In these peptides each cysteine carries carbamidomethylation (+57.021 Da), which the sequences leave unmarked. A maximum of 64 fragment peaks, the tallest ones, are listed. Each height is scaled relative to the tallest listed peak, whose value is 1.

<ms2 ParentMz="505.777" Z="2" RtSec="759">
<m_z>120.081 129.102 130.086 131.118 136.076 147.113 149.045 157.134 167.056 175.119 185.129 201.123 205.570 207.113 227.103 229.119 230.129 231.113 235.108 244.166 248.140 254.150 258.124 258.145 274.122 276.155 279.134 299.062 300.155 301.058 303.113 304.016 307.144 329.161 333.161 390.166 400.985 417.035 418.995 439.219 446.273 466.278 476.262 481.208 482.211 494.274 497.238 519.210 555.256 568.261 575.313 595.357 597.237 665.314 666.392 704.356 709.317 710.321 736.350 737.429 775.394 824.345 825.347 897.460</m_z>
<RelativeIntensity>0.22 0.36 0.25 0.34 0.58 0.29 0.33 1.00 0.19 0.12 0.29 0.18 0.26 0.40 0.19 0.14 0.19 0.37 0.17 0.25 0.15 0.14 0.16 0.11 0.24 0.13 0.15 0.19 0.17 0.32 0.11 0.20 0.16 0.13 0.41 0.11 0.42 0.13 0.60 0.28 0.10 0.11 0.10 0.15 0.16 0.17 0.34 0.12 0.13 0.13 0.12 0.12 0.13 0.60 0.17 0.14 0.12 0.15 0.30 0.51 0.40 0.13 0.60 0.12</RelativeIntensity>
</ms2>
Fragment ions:
* 147.113 = y1+
* 244.166 = y2+
* 595.357 = y5+
* 666.392 = y6+
* 737.429 = y7+
* 897.460 = y8+
* 274.122 = b2+
* 129.102 = y1-H2O+
* 130.086 = y1-NH3+
Rank 1: LCAALTHPK (highly likely, 90%)
Formula: C44H75N13O12S
Calculated mass: 1009.5379 Da
Backbone bonds with an ion: 6 of 8
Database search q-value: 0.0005
Organism: Homo sapiens
Termini: one end was not made by the enzyme
Order not fixed by the main ion series: L5-H7

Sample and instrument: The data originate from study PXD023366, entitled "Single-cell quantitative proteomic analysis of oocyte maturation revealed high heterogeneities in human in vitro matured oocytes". Sample origin: Homo sapiens. The sample: material: oocyte (single cell); time: germinal vesicle stage; treatment: none (immature). Proteins were subjected to digestion with trypsin. Run on Q Exactive HF, fragmented with HCD.